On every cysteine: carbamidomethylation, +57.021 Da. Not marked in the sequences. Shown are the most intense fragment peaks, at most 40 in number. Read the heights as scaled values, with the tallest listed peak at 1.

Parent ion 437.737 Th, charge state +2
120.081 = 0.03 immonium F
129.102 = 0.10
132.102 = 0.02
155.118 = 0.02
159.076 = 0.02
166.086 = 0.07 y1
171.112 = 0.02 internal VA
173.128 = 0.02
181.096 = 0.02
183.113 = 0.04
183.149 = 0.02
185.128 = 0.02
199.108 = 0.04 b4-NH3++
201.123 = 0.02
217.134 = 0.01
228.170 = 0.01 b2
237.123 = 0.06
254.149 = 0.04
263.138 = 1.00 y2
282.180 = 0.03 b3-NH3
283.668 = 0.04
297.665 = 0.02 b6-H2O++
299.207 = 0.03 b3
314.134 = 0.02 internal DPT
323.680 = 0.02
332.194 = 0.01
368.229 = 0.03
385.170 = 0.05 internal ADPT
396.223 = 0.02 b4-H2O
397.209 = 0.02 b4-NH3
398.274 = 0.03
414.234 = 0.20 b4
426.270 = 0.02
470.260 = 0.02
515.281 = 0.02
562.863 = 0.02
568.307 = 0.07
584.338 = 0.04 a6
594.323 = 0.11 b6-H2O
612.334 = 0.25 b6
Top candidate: KVADPTPF
Probability: 99%
Runners-up: -
Mods: none; Cleavages seen: 5 of 7; Source protein: Carbonyl reductase [NADPH] 1 (CBR1, P16152); Protein positions: 96-103; Organism: Homo sapiens

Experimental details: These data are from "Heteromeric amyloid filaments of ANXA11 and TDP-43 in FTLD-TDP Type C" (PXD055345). The sample is from Homo sapiens. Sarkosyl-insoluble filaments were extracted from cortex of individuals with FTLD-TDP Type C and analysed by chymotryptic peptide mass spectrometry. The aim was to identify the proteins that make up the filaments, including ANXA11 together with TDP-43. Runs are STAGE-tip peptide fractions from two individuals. The sample: material: prefrontal cortex, sarkosyl-insoluble filament extract; clinical group: FTLD-TDP type C; extract: sarkosyl-insoluble, chymotrypsin digest; fraction: 2. Enzyme: chymotrypsin. Instrument = Q Exactive Plus; fragmentation = HCD.